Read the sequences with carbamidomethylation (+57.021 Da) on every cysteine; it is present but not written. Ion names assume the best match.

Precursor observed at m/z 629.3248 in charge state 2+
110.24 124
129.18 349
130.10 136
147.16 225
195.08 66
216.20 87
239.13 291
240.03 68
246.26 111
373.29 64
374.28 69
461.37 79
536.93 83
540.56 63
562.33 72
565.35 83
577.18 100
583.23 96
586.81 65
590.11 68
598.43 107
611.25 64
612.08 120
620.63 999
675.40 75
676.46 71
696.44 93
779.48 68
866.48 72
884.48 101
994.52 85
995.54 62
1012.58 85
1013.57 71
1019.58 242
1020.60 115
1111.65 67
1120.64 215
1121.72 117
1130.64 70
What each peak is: y1-H2O = 129.18, y1 = 147.16, b2 = 239.13, y2 = 246.26, y3 = 374.28, y4 = 461.37, y5 = 562.33, b5-H2O = 565.35, b5 = 583.23, p-H2O++ = 620.63, y6 = 675.40, b6 = 696.44, b7-H2O = 779.48, b8-H2O = 866.48, b8 = 884.48, b9-H2O = 994.52, b9 = 1012.58, y9 = 1019.58, y9 M+1 = 1020.60, b10 = 1111.65, y10 = 1120.64, y10 M+1 = 1121.72
Likeliest peptide: HTNTELTSQVK
Confidence: 0.99
Modifications: none
Calculated monoisotopic mass: 1256.6361 Da
Intensity explained: 71%
Bonds covered: 8 of 10
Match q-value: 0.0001
Neutral mass: 1256.635 Da
Residues the ladder does not order: N3-E5

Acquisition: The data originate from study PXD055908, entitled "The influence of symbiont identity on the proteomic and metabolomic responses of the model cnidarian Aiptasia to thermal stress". Taxon: Exaiptasia diaphana. The sample: material: host tissue fraction (symbionts removed). The peptides result from digestion with trypsin. The instrument was Orbitrap Fusion Lumos, and the fragmentation method was HCD. Fragment masses are of low resolution, good to about 0.5 m/z.